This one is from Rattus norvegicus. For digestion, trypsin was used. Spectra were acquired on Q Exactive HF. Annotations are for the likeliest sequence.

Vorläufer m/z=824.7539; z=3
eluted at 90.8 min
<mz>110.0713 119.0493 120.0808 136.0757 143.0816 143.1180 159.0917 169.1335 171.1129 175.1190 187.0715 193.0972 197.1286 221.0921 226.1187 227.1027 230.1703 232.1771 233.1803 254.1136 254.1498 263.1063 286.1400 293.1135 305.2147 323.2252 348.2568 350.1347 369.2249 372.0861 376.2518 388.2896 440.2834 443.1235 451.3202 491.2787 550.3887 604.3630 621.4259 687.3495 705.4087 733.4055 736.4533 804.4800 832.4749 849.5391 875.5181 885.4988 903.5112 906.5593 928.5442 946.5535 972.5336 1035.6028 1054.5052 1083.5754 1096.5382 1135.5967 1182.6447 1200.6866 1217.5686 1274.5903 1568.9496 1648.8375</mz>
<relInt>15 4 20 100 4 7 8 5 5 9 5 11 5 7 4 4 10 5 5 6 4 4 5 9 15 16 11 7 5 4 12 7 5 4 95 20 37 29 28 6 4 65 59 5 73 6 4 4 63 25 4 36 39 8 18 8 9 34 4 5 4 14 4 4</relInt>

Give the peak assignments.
{"451.32": "y1 +K(tmtpro)", "550.39": "y2 +V", "621.43": "y3 +A", "736.45": "y4 +D", "849.54": "y5 +I", "906.56": "y6 +G", "1035.60": "y7 +E", "376.25": "b1 +(tmtpro)-A", "491.28": "b2 +D", "604.36": "b3 +I", "733.41": "b4 +E", "832.47": "b5 +V", "903.51": "b6 +A", "1054.51": "b7 +C(triox)", "1217.57": "b8 +Y", "1274.59": "b9 +G", "885.50": "b6-H2O", "348.26": "a1", "705.41": "a4", "804.48": "a5", "875.52": "a6", "143.12": "VA-CO internal", "171.11": "VA internal", "187.07": "EG internal", "193.10": "YG-CO internal", "221.09": "YG internal", "286.14": "GID internal", "293.11": "YE internal", "350.13": "GYE internal", "372.09": "C(triox)YG internal", "443.12": "AC(triox)YG internal", "136.08": "Y immonium", "305.21": "whole tag"}

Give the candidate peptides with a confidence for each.
(tmtpro)-ADIEVAC(triox)YGYEGIDAVK(tmtpro)
Estimated confidence: probable, 90%

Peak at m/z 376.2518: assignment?
Peak m/z 376.2518 -> b1: the first residue (A), charge 1+.

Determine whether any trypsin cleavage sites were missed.
Missed sites: 0.

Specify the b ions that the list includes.
b1, b2, b3, b4, b5, b6, b7, b8 and b9.

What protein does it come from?
Eukaryotic translation initiation factor 2 subunit 1 (Eif2s1, P68101), residues 193 to 209.